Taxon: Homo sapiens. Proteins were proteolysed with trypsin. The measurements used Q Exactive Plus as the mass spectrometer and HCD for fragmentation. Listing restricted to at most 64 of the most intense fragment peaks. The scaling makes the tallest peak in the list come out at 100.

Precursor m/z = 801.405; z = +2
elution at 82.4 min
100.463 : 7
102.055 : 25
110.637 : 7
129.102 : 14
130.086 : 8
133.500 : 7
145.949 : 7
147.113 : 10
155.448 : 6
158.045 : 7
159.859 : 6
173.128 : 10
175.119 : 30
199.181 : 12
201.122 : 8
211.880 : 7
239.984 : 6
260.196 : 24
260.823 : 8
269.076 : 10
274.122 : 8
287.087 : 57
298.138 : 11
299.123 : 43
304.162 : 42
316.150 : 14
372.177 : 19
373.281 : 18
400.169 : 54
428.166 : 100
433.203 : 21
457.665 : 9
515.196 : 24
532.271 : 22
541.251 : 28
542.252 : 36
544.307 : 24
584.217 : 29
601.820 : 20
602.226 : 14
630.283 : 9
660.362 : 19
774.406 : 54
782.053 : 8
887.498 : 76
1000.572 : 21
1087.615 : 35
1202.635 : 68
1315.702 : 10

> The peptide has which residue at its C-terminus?
Arginine [R].

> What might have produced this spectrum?
[+27.9949]-EEIDSILNKVEER
P(correct): 0.90
Could also be: none in contention

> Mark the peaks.
102.055 imm. E, 158.045 b1, 173.128 int(SI-CO), 175.119 y1, 201.122 int(SI), 269.076 b2-H2O, 287.087 b2, 298.138 int(IDS-H2O), 304.162 y2, 316.150 int(IDS), 372.177 a3, 400.169 b3, 433.203 y3, 515.196 b4, 532.271 y4, 544.307 y9^2, 584.217 b5-H2O, 601.820 y10^2, 602.226 b5, 660.362 y5, 774.406 y6, 887.498 y7, 1000.572 y8, 1087.615 y9, 1202.635 y10, 1315.702 y11

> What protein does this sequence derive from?
Spermine synthase (SMS, P52788), residues 84 to 96.

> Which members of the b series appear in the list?
b1, b2, b3, b4 and b5.

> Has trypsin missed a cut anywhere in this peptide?
Yes, 1; the enzyme did not cut after K9.

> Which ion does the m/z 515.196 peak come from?
m/z 515.196, ion b4, the first 4 residues (EEID), charge 1+.